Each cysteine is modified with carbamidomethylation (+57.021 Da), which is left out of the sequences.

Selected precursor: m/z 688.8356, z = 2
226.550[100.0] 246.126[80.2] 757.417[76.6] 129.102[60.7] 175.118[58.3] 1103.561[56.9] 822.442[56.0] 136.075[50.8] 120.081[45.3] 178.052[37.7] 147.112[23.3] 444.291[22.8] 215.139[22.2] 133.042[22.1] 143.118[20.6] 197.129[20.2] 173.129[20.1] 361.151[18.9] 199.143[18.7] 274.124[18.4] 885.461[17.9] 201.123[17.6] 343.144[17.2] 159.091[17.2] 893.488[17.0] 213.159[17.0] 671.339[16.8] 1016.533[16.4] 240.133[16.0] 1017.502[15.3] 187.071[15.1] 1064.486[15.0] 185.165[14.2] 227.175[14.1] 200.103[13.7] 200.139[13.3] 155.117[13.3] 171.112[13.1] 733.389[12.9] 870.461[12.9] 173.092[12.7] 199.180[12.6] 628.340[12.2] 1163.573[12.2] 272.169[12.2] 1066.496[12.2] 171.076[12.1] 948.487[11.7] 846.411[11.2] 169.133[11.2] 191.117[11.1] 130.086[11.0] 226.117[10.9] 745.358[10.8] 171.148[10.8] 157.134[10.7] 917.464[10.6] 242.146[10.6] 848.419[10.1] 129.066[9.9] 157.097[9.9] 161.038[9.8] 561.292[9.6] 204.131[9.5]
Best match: CISMQPTDGLVR
Match confidence: near certain, 99%
Close rivals: none in contention
Mods: only the fixed ones; Molecular formula: C56H97N17O19S2; Monoisotopic mass: 1375.6588 Da; Matched intensity: 29%; Bonds covered: 6 of 11; Order not fixed by the main ion series: C1-I2, P6-D8, G9-V11
Matched peaks: 175.118 (y1); 444.291 (y4); 757.417 (y7); 885.461 (y8); 1016.533 (y9); 1103.561 (y10); 274.124 (b2); 361.151 (b3); 343.144 (b3-H2O); 133.042 (a1); 246.126 (a2)

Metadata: Digestion was done with trypsin. Run on Orbitrap Exploris 480.